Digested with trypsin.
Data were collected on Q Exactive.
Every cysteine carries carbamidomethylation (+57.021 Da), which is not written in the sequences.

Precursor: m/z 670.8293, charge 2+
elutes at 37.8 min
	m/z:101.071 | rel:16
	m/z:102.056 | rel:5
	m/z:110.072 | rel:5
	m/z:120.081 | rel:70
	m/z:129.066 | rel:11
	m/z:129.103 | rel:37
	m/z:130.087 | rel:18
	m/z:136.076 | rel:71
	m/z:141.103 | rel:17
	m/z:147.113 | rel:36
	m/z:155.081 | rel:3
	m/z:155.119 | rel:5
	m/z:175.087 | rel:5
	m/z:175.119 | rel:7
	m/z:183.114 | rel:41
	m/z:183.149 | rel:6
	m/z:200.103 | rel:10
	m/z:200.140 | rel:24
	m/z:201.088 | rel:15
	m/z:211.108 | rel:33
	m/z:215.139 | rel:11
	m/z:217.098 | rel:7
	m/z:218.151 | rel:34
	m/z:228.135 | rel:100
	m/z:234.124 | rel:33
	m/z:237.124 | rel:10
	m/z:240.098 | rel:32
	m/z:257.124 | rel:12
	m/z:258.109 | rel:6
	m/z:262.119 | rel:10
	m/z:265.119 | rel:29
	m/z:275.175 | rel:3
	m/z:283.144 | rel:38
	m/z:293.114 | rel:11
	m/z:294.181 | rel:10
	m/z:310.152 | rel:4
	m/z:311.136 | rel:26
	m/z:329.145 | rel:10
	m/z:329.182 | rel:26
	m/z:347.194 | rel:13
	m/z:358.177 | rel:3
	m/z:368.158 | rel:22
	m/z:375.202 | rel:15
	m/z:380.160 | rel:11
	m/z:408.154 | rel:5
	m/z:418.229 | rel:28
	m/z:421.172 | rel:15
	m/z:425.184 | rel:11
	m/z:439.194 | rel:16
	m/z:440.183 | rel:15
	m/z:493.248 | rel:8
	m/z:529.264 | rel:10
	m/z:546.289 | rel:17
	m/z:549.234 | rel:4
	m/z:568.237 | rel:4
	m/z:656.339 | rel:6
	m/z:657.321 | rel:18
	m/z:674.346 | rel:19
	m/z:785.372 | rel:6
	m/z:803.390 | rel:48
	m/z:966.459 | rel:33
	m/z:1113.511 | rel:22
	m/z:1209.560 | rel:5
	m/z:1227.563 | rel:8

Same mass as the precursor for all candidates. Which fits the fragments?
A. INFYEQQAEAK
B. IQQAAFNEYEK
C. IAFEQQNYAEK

A - INFYEQQAEAK. Number of matched b and y ions: 12 for A, 2 for B and 3 for C.

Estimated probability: 99%
Peak assignments: 147.113 is y1+; 218.151 is y2+; 347.194 is y3+; 418.229 is y4+; 546.289 is y5+; 674.346 is y6+; 803.390 is y7+; 966.459 is y8+; 1113.511 is y9+; 1227.563 is y10+; 228.135 is b2+; 375.202 is b3+; 129.103 is y1-H2O+; 130.087 is y1-NH3+; 329.182 is y3-H2O+; 529.264 is y5-NH3+; 656.339 is y6-H2O+; 657.321 is y6-NH3+; 785.372 is y7-H2O+; 1209.560 is y10-H2O+; 211.108 is b2-NH3+; 358.177 is b3-NH3+; 200.140 is a2+; 200.103 is QA internal; 201.088 is AE internal; 234.124 is NF-CO internal; 240.098 is EQ-H2O internal; 257.124 is QQ internal; 258.109 is EQ internal; 262.119 is NF internal; 265.119 is YE-CO internal; 293.114 is YE internal; 311.136 is QAE-H2O internal; 329.145 is QAE internal; 421.172 is YEQ internal; 425.184 is NFY internal; 440.183 is FYE internal; 549.234 is YEQQ internal; 568.237 is FYEQ internal; 101.071 is Imm-Q; 102.056 is Imm-E; 120.081 is Imm-F; 136.076 is Imm-Y